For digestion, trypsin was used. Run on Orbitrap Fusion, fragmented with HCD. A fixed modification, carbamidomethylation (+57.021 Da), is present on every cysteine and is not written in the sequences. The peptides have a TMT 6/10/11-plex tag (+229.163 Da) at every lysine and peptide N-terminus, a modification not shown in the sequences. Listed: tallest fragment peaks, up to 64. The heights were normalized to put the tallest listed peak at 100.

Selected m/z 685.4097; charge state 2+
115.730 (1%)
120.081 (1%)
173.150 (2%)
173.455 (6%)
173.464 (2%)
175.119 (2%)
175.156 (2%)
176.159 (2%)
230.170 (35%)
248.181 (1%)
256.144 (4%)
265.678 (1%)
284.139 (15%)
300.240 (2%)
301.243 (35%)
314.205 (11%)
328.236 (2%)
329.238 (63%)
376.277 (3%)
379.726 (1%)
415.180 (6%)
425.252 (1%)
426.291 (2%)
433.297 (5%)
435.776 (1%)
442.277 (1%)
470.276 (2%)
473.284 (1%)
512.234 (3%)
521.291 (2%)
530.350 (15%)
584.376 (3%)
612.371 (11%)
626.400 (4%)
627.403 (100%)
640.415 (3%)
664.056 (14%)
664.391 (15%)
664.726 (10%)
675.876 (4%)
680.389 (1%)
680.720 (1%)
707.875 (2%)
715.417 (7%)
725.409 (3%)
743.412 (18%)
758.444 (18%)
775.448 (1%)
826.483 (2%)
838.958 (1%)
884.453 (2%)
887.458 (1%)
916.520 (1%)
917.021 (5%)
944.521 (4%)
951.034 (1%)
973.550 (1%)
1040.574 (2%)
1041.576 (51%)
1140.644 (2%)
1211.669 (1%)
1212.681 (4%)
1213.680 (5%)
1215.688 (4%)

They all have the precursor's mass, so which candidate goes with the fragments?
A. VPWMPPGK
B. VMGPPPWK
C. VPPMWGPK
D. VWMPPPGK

Option A. Matching b and y ions: 14 for A, 4 for B, 7 for C and 9 for D.

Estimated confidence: near certain, 99%
Marked peaks: tag ion 230.170, internal PW-CO 256.144, internal PW 284.139, a1+ 301.243, y4++ 314.205, b1+ 329.238, y1+ 376.277, y5++ 379.726, internal PWM 415.180, b2+ 426.291, y2+ 433.297, internal PWMP 512.234, y7++ 521.291, y3+ 530.350, a3+ 584.376, b3+ 612.371, y4+ 627.403, a4+ 715.417, b4+ 743.412, y5+ 758.444, y6+ 944.521, y7+ 1041.576